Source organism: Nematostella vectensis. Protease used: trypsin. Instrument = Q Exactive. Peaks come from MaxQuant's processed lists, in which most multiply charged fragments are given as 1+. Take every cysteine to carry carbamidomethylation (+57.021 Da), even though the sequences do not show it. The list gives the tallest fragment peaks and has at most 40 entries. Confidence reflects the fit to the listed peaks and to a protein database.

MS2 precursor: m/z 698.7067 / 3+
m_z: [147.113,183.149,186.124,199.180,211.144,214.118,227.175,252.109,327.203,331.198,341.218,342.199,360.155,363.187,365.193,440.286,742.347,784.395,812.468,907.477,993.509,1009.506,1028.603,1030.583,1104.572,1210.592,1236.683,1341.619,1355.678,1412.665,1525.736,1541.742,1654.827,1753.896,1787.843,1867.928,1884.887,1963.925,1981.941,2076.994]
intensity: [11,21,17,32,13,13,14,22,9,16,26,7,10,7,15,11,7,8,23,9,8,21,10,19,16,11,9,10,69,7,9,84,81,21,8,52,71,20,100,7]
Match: IINVIGEPIDERGPVETDK (90%)
Modified residues: none
Formula: C91H152N24O32
Precursor error: -1.0 ppm
Protein: ATP synthase subunit beta (NEMVEDRAFT_v1g230667, A7SPP0)
Position in protein: 32-50
Taxon: Nematostella vectensis
Measured neutral mass: 2093.098 Da
Order not fixed by the main ion series: G6-E7, P8-E16, T17-D18
Peak labels: 147.113 is y1; 363.187 is y3; 1355.678 is y12; 1541.742 is y14; 1654.827 is y15; 1753.896 is y16; 1867.928 is y17; 227.175 is b2; 341.218 is b3; 440.286 is b4; 199.180 is a2; 183.149 is internal PI-CO; 186.124 is internal NV-CO; 211.144 is internal PI; 214.118 is internal NV; 327.203 is internal INV